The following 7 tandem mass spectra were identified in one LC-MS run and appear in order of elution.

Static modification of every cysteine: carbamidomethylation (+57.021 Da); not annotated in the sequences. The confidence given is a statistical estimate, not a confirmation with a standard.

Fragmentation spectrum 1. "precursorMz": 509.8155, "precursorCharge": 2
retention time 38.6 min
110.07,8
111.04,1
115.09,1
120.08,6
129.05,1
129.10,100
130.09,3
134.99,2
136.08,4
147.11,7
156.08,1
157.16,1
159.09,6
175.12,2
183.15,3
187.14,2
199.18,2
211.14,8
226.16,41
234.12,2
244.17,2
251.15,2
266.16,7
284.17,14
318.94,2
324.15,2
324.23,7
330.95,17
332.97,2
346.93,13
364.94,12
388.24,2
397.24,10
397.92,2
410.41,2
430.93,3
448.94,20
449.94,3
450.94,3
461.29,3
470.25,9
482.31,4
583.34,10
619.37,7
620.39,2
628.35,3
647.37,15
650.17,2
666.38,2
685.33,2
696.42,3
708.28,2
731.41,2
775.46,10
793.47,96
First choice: PKPILWHK
Probability: 99%
Alternatives: none
Molecular formula: C51H79N13O9
From protein: Ethanolamine kinase 2 (ETNK2, Q9NVF9)
Measured neutral mass: 1017.616 Da
Interpreted peaks:
110.07,imm H
129.10,y1-18
130.09,y1-17
147.11,y1
159.09,imm W
183.15,PI-28 internal
211.14,PI internal
226.16,b2
266.16,y2-18
284.17,y2
324.15,WH internal
324.23,PIL internal
397.24,y6^2+
461.29,y7^2+
470.25,y3
583.34,y4
647.37,PILWH internal
696.42,y5
793.47,y6

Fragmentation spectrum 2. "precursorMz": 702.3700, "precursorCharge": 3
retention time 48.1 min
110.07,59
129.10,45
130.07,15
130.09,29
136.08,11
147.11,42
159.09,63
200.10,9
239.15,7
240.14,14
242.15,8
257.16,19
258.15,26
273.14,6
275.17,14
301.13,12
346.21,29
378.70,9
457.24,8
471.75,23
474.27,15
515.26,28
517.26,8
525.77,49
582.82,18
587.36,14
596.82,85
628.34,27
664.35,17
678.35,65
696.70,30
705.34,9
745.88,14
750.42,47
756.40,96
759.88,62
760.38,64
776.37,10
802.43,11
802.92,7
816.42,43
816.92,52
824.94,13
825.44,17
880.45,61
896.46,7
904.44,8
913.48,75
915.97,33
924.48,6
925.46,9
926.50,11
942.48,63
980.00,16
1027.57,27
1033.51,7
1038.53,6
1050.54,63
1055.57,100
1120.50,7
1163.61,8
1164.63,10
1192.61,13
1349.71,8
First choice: RETQLQWLHYYLQAQK
Probability: 99%
Alternatives: none
Molecular formula: C97H145N27O26
From protein: Ethanolamine kinase 2 (ETNK2, Q9NVF9)
Measured neutral mass: 2104.088 Da
Interpreted peaks:
110.07,imm H
129.10,y1-18
130.09,y1-17
136.08,imm Y
147.11,y1
159.09,imm W
200.10,QA internal
242.15,QL internal
257.16,y2-18
258.15,y2-17
273.14,HY-28 internal
275.17,y2
301.13,HY internal
346.21,y3
378.70,b6^2+
457.24,y7^2+
471.75,b7^2+
474.27,y4
515.26,b4
517.26,y8-17^2+
525.77,y8^2+
587.36,y5
596.82,b9^2+
628.34,b5
678.35,b10^2+
696.70,p-17^3+
750.42,y6
756.40,b6
759.88,b11^2+
760.38,b11^2+ isotope
816.42,b12^2+
816.92,b12^2+ isotope
880.45,b13^2+
896.46,y7-17
913.48,y7
915.97,b14^2+
925.46,b7-17
942.48,b7
980.00,b15^2+
1027.57,a8
1033.51,y8-17
1038.53,b8-17
1050.54,y8
1055.57,b8
1349.71,y10

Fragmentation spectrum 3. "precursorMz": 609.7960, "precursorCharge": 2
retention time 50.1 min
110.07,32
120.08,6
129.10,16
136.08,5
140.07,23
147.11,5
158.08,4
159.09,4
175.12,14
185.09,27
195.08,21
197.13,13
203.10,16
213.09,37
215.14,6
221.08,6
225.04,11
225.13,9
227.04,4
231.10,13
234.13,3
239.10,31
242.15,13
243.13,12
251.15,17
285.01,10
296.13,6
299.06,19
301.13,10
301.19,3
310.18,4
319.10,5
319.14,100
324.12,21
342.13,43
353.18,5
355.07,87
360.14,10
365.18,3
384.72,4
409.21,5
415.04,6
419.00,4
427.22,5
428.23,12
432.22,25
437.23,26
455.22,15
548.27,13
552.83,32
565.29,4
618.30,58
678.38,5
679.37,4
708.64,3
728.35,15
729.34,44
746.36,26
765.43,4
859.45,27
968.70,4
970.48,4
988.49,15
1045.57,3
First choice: ETQ(+0.98)LQWLHY
Probability: 99%
Alternatives: none
Molecular formula: C57H79N13O17
From protein: Ethanolamine kinase 2 (ETNK2, Q9NVF9)
Measured neutral mass: 1217.577 Da
Interpreted peaks:
110.07,imm H
136.08,imm Y
159.09,imm W
203.10,a2
213.09,b2-18
215.14,Q(+0.98)L-28 internal
231.10,b2
242.15,LQ internal
243.13,Q(+0.98)L internal
251.15,LH internal
301.13,y2-18
319.14,y2
342.13,b3-18
360.14,b3
428.23,LQW internal
432.22,y3
437.23,WLH internal
455.22,b4-18
565.29,QWLH internal
618.30,y4
729.34,y5-17
746.36,y5
859.45,y6
988.49,y7

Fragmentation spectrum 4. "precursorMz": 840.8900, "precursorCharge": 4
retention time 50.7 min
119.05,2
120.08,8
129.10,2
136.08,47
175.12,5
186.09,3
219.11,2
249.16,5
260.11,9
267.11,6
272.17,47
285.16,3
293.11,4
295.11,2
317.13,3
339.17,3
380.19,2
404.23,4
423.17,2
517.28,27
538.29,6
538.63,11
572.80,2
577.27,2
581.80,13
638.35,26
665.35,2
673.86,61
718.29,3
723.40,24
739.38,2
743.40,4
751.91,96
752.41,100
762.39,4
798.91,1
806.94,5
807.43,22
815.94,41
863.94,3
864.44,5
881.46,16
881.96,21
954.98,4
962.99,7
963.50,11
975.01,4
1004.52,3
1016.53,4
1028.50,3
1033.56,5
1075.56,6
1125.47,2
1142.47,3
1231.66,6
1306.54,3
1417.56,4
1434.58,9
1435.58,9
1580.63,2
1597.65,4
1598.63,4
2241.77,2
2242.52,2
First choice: YCTFQNGLCYEYMQGVALEPEHIREPR
Probability: 90%
Alternatives: none
Molecular formula: C147H218N40O45S3
From protein: Ethanolamine kinase 2 (ETNK2, Q9NVF9)
Measured neutral mass: 3359.531 Da
Interpreted peaks:
120.08,imm F
136.08,imm Y
175.12,y1
186.09,QG internal
260.11,MQ internal
272.17,y2
285.16,NGL internal
293.11,YE internal
295.11,YM internal
317.13,MQG internal
380.19,EHI internal
404.23,y6^2+
423.17,YMQ internal
517.28,y8^2+
572.80,y9-18^2+
581.80,y9^2+
638.35,y10^2+
665.35,y11-17^2+
673.86,y11^2+
723.40,y12^2+
743.40,y13-17^2+
751.91,y13^2+
752.41,y13^2+ isotope
762.39,PEHIRE internal
806.94,y14-18^2+
807.43,y14-17^2+
815.94,y14^2+
881.46,y15^2+
881.96,y15^2+ isotope
962.99,y16^2+
963.50,y16^2+ isotope
1016.53,y8-17
1033.56,y8

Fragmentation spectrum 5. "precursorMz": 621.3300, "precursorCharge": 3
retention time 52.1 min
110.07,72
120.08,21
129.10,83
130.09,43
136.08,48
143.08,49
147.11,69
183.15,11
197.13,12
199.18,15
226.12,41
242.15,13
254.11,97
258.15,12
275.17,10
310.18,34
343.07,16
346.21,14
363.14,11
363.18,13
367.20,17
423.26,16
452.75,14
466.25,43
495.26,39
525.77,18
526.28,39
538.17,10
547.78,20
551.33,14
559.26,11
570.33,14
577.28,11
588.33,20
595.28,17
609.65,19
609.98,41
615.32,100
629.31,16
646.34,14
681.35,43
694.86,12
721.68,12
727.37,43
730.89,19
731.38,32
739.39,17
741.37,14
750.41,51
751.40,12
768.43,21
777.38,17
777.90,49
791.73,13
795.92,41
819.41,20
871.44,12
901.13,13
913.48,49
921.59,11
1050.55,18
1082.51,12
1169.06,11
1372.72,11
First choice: (+42.01)-TQLQWLHYYLQAQK
Probability: 99%
Alternatives: none
Molecular formula: C88H128N22O23
From protein: Ethanolamine kinase 2 (ETNK2, Q9NVF9)
Measured neutral mass: 1860.968 Da
Interpreted peaks:
110.07,imm H
129.10,y1-18
130.09,y1-17
136.08,imm Y
147.11,y1
242.15,QL internal
254.11,b2-18
258.15,y2-17
275.17,y2
346.21,y3
367.20,b3-18
466.25,b7-18^2+
495.26,b4-18
525.77,y8^2+
547.78,b8-18^2+
570.33,y5-17
577.28,LHYY internal
615.32,p-18^3+
629.31,b9-18^2+
694.86,b10^2+
750.41,y6
795.92,y12^2+
913.48,y7

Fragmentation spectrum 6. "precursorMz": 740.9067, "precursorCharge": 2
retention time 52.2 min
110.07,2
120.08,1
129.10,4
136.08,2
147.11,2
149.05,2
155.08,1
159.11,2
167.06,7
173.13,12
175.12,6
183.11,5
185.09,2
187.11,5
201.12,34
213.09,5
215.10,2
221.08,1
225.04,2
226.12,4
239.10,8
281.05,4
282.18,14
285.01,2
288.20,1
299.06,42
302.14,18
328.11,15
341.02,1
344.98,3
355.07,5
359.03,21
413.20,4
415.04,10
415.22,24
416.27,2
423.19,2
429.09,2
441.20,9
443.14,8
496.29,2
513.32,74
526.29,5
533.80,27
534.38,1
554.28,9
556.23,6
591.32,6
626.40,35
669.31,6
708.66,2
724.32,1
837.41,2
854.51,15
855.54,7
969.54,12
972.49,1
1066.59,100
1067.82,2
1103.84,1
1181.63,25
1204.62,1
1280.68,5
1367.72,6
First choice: ISVDPDDILPGALR
Probability: 99%
Alternatives: none
Molecular formula: C65H109N17O22
From protein: Ethanolamine kinase 2 (ETNK2, Q9NVF9)
Measured neutral mass: 1479.799 Da
Interpreted peaks:
155.08,PG internal
159.11,SV-28 internal
173.13,a2
175.12,y1
183.11,b2-18
185.09,DP-28 internal
187.11,SV internal
201.12,b2
213.09,DP internal
215.10,VD internal
226.12,PGA internal
282.18,b3-18
288.20,y2
302.14,SVD internal
328.11,DPD internal
415.22,b4
416.27,y4
441.20,PDDI internal
443.14,DPDD internal
496.29,y5-17
513.32,y5
533.80,y10^2+
554.28,PDDIL internal
591.32,y11^2+
626.40,y6
724.32,b7-18
837.41,b8-18
854.51,y8
969.54,y9
1066.59,y10
1181.63,y11
1280.68,y12
1367.72,y13

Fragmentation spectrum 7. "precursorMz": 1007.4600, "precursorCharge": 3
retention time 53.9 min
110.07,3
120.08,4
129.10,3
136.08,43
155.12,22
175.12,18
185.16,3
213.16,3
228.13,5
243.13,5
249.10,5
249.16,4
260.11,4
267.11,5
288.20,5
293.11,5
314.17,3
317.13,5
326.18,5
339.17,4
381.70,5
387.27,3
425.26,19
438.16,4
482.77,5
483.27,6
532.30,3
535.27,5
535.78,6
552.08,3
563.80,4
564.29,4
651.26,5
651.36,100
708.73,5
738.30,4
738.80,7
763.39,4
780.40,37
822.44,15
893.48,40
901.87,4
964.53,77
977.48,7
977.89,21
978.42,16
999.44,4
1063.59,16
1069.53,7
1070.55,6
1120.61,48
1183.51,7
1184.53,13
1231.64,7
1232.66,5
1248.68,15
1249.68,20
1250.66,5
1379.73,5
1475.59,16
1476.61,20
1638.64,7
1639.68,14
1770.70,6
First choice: (+42.01)-YCTFQNGLCYEYMQGVALEPEHIR
Probability: 90%
Alternatives: none
Molecular formula: C133H194N34O41S3
From protein: Ethanolamine kinase 2 (ETNK2, Q9NVF9)
Measured neutral mass: 3019.358 Da
Interpreted peaks:
110.07,imm H
120.08,imm F
136.08,imm Y
175.12,y1
228.13,GVA internal
243.13,LE internal
260.11,MQ internal
288.20,y2
293.11,YE internal
314.17,ALE internal
317.13,MQG internal
326.18,y5^2+
381.70,y6-18^2+
425.26,y3
482.77,y8^2+
483.27,y8^2+ isotope
532.30,y9^2+
651.36,y5
780.40,y6
893.48,y7
964.53,y8
1063.59,y9
1120.61,y10
1231.64,y11-17
1248.68,y11
1249.68,y11 isotope

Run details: The sample derives from Homo sapiens. The fragments were produced by HCD.